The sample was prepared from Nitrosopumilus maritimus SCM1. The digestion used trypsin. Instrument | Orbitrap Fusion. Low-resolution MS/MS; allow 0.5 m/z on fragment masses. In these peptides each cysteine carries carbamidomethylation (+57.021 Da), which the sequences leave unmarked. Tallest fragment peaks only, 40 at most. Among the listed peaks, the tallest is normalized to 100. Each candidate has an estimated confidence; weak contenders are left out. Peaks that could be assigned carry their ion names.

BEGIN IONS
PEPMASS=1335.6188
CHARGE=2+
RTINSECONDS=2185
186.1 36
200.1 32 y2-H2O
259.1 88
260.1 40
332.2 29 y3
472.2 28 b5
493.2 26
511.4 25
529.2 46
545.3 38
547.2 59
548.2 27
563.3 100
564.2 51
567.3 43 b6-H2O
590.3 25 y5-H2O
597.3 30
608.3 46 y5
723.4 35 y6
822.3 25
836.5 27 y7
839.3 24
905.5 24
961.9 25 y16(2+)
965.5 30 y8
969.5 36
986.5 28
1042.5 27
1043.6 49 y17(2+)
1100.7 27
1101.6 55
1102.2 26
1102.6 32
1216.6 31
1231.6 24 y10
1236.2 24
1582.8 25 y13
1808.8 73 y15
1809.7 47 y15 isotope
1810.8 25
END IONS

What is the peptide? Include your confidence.
- AEGLTLYNPESYTEHEIDFENAK	99%

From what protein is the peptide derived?
Pyridoxal-5'-phosphate-dependent protein beta subunit (Nmar_1517, A9A4V9), residues 302 to 324.